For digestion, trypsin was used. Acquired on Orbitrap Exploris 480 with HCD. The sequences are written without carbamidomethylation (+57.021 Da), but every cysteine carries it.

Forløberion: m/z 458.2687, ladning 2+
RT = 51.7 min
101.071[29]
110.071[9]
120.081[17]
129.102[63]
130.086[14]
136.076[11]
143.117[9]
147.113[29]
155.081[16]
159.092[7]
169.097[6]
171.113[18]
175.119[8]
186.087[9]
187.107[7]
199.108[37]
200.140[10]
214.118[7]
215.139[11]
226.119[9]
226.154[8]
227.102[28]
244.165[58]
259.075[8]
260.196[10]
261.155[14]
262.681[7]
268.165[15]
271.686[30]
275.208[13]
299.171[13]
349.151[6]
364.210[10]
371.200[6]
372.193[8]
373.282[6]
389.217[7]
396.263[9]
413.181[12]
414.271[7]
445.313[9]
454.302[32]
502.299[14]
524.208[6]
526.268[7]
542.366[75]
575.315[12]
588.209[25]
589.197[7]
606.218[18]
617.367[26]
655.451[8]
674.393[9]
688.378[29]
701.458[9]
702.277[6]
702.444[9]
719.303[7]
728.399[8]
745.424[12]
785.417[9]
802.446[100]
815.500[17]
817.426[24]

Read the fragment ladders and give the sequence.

Converting the precursor at m/z 458.2687 (2+) to neutral mass gives 914.523 Da.

The y series is read from the C-terminus and starts from water plus a proton (19.018):
y1 147.113: +128.095 = K
y2 244.165: +97.052 = P
y4 454.302: +210.137 = a gap that may be L/I + P (this step gives no order)
y5 617.367: +163.065 = Y
y6 745.424: +128.057 = Q
y7 802.446: +57.022 = G
MH+ exceeds the last y ion by 113.08, corresponding to L/I

The b ladder begins at 1.007 (a proton) and is read from the N-terminus:
b2 171.113: +170.106 = a gap that may be A + V, or G + L/I (this step gives no order)
b3 299.171: +128.058 = Q

These singly charged ions give only part of the sequence: LGQY[gap 210.137]PK. Leu and Ile weigh the same, so both are written L.

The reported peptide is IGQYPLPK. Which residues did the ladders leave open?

210.137 Da is PL, whose residues add up to 210.137.
The whole peptide comes to 914.523 Da, against 914.523 measured.

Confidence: secure, 99%
Peak identities: 101.071 Imm-Q, 129.102 y1-H2O, 130.086 y1-NH3, 136.076 Imm-Y, 143.117 a2, 147.113 y1, 171.113 b2, 226.154 y2-H2O, 244.165 y2, 299.171 b3, 349.151 internal GQY, 454.302 y4, 617.367 y5, 728.399 y6-NH3, 745.424 y6, 785.417 y7-NH3, 802.446 y7